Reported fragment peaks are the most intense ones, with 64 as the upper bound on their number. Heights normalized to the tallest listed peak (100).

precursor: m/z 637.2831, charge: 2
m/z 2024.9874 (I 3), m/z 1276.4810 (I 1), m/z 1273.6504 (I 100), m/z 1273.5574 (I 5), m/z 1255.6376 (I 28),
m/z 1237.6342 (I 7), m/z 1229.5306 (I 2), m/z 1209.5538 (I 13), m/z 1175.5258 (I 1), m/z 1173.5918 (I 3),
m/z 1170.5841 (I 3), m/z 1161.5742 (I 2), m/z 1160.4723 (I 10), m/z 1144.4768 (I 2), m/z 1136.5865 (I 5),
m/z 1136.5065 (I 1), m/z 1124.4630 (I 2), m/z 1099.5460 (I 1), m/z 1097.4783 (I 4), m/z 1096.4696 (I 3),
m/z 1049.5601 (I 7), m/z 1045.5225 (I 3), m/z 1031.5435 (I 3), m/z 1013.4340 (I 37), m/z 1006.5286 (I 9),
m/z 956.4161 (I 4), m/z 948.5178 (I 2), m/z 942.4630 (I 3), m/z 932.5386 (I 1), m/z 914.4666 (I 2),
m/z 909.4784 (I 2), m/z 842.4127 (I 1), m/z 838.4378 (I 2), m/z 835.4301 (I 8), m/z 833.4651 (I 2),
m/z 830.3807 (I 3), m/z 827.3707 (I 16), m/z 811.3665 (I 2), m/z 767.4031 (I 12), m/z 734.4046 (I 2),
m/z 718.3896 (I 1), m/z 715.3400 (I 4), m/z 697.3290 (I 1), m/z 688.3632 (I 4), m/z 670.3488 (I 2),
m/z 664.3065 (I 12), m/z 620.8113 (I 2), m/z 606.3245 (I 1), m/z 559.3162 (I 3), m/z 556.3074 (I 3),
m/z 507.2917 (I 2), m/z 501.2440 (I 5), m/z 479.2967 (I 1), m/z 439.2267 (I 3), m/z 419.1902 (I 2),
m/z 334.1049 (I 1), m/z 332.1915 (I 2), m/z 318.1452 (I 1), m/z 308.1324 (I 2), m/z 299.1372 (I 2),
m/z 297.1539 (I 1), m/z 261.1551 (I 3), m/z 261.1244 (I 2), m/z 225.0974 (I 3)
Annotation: {"y3": 501.2440, "y4": 664.3065, "y5": 827.3707, "y6": 956.4161, "y7": 1013.4340, "y8": 1160.4723, "b2": 261.1244, "b3": 318.1452, "y8-CH4SO": 1096.4696, "p": 1273.5574, "internal M(ox)GE": 334.1049, "y8-CH4SO isotope": 1097.4783}
What it could be: {"LM(ox)GEYYYYR": 0.99}
Mods: oxidation on M2
Chemical formula: C60H80N12O17S
Monoisotopic mass: 1272.5485 Da
Error: +2.5 ppm
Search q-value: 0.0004
Protein: L-threonine 3-dehydrogenase, mitochondrial (Tdh, Q8K3F7)
Organism: Mus musculus
Neutral mass: 1272.552 Da
Cleavage: one end was not made by the enzyme
Order taken from the database: Y7-R9

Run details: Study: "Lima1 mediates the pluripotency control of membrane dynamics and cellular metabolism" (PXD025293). The biological material was derived from Mus musculus. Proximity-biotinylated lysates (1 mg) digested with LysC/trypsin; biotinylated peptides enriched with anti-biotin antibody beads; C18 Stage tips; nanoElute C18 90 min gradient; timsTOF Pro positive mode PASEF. Experimental condition: treatment: proximity-dependent biotinylation of Lima1 interactors; extract: anti-biotin antibody enrichment of biotinylated peptides. For digestion, trypsin was used. Data acquired on timsTOF Pro. The software merged each recognised isotope cluster into one peak at charge 1.